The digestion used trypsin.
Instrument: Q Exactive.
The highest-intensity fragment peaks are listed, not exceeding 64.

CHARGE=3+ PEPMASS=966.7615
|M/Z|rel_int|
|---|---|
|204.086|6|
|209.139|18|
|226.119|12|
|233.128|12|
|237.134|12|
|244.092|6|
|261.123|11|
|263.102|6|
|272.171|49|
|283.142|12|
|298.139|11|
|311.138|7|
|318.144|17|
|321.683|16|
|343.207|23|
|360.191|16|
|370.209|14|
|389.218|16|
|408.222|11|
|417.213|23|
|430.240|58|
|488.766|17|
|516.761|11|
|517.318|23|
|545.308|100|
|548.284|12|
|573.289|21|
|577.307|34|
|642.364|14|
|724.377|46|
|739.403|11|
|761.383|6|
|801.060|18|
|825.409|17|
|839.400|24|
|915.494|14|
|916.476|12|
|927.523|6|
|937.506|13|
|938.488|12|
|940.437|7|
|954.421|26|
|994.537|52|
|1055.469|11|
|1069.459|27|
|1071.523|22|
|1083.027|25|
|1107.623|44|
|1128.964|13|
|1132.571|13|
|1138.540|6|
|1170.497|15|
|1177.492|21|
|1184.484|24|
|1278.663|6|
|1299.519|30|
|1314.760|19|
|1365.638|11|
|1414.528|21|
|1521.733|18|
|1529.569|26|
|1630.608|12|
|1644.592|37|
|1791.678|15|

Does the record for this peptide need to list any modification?
No, nothing to report.

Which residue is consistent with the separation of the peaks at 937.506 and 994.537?
Subtraction gives 57.031, which matches the residue mass of glycine (G) (57.021).

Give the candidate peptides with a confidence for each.
- KGPYVPPPTGLFDDDDDDDDFFSAPR [very strong, 99%]

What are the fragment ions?
233.128: int(PY-CO)
261.123: int(PY)
263.102: int(FD)
272.171: y2
318.144: int(GPY)
321.683: b6²⁺
343.207: y3
360.191: int(PYV)
370.209: b7²⁺
417.213: int(GPYV)
430.240: y4
488.766: b10-H2O²⁺
545.308: b5
577.307: y5
642.364: b6
724.377: y6
739.403: b7
839.400: y7
937.506: b9
954.421: y8
994.537: b10
1069.459: y9
1107.623: b11
1128.964: y20²⁺
1177.492: y21²⁺
1184.484: y10
1299.519: y11
1414.528: y12
1529.569: y13
1644.592: y14
1791.678: y15